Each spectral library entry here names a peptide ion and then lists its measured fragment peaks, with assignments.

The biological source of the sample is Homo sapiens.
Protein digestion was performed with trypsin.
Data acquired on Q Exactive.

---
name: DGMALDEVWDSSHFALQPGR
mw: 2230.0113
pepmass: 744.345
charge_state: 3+
mz: [147.112, 159.091, 169.096, 173.128, 175.119, 183.113, 183.149, 187.144, 197.128, 201.123, 211.144, 214.118, 215.138, 228.134, 229.118, 242.149, 245.076, 257.160, 276.101, 282.180, 285.155, 304.095, 329.192, 339.203, 344.144, 356.229, 358.161, 375.132, 384.223, 457.250, 553.783, 570.334, 641.374, 700.834, 703.331, 750.370, 788.440, 814.888, 825.393, 844.497, 872.406, 872.906, 925.495, 928.943, 929.452, 936.438, 938.459, 945.555, 964.464, 964.967, 972.513, 1009.038, 1009.524, 1012.532, 1041.432, 1042.453, 1099.568, 1106.559, 1111.412, 1128.473, 1214.590, 1216.694, 1258.496, 1400.664]
relInt: [4, 8, 6, 4, 12, 7, 7, 9, 5, 9, 8, 9, 7, 6, 7, 5, 10, 6, 7, 8, 25, 34, 29, 6, 6, 24, 5, 14, 9, 12, 15, 6, 16, 18, 7, 12, 14, 8, 5, 4, 11, 17, 9, 7, 17, 12, 11, 6, 5, 10, 11, 6, 7, 6, 8, 9, 11, 100, 8, 6, 15, 7, 9, 13]
annotation: [null, "imm. W", null, null, "y1", null, null, null, null, null, null, null, null, null, null, null, null, null, "a3", null, null, "b3", "y3", "LQP internal", "DEV internal", null, "LDE internal", "b4", null, "y4", null, "y5", "y6", "y12²⁺", null, "y13²⁺", "y7", "y14²⁺", null, null, "y15²⁺", "y15²⁺+i", "y8", "y16²⁺", null, null, null, null, "y17²⁺", "y17²⁺+i", null, null, null, "y9", null, null, "y10", null, null, null, "y11", null, null, "y12"]
How sure: almost certain, 99%

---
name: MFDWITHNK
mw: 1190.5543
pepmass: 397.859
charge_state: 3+
mz: [147.112, 157.133, 159.091, 162.090, 175.118, 185.164, 191.117, 195.087, 199.179, 201.123, 206.099, 207.112, 235.106, 239.113, 251.120, 251.149, 258.144, 260.195, 261.155, 263.101, 272.173, 273.162, 274.117, 276.154, 284.155, 300.168, 302.112, 310.175, 322.186, 340.695, 352.197, 352.612, 375.224, 391.201, 395.156, 418.160, 435.269, 442.694, 451.697, 462.233, 464.204, 465.697, 466.239, 474.700, 482.214, 488.306, 499.260, 516.221, 530.220, 538.727, 545.313, 546.302, 563.327, 575.317, 577.288, 579.320, 595.301, 612.343, 680.369, 692.402, 708.380, 798.422, 820.464, 913.446]
relInt: [37, 18, 53, 12, 33, 17, 29, 11, 12, 12, 16, 100, 22, 40, 25, 12, 31, 12, 27, 12, 16, 12, 29, 31, 24, 13, 13, 25, 16, 16, 16, 11, 31, 14, 11, 14, 36, 12, 47, 16, 16, 19, 14, 24, 15, 30, 49, 31, 30, 41, 12, 23, 93, 23, 14, 26, 11, 33, 20, 10, 12, 10, 12, 13]
annotation: ["y1", null, "imm. W", null, null, null, null, null, null, null, null, null, null, null, "a2", null, null, null, "y2", null, null, null, null, null, null, null, null, null, null, null, null, null, null, "y6-NH3²⁺", null, null, null, null, null, null, null, null, null, null, null, null, "y4", null, null, null, null, null, null, null, null, null, null, "y5", null, null, null, "y6", null, "y7"]
How sure: almost certain, 99%

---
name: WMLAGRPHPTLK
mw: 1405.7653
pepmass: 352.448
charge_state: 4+
mz: [144.081, 147.112, 149.070, 157.133, 159.091, 170.060, 171.112, 172.115, 175.118, 181.097, 185.165, 187.144, 197.127, 199.107, 199.180, 215.138, 217.136, 225.102, 229.652, 244.165, 245.131, 260.196, 277.655, 285.166, 290.131, 294.181, 301.099, 302.157, 330.201, 348.191, 348.442, 350.185, 359.193, 361.243, 363.887, 371.228, 392.732, 406.729, 415.735, 419.756, 420.246, 440.287, 444.276, 448.241, 452.733, 453.268, 458.298, 466.727, 479.782, 488.786, 490.280, 491.283, 519.276, 536.321, 545.328, 589.347, 592.344, 604.367, 632.362, 692.405, 699.365, 735.403, 763.396, 830.462]
relInt: [5, 18, 3, 3, 34, 100, 4, 10, 4, 7, 5, 5, 5, 6, 4, 4, 29, 3, 23, 8, 5, 12, 3, 6, 3, 4, 4, 7, 3, 5, 4, 11, 5, 13, 3, 4, 3, 9, 5, 3, 5, 5, 4, 3, 10, 6, 14, 4, 8, 34, 12, 14, 17, 5, 16, 4, 3, 8, 12, 3, 5, 5, 4, 3]
annotation: [null, "y1", null, null, "imm. W", null, null, null, null, null, null, null, null, null, null, null, null, null, "y4²⁺", null, null, "y2", null, "AGR internal", "a2", null, null, null, null, "precursor-NH3⁴⁺", "precursor-NH3⁴⁺+i", null, null, "y3", "y10³⁺", null, null, null, null, null, null, "y4-H2O", null, "GRPH internal", null, "y8²⁺", "y4", "b8-NH3²⁺", "y9-H2O²⁺", "y9²⁺", null, null, null, "y10-H2O²⁺", "y10²⁺", null, null, null, null, "y6", null, null, null, null]
How sure: almost certain, 99%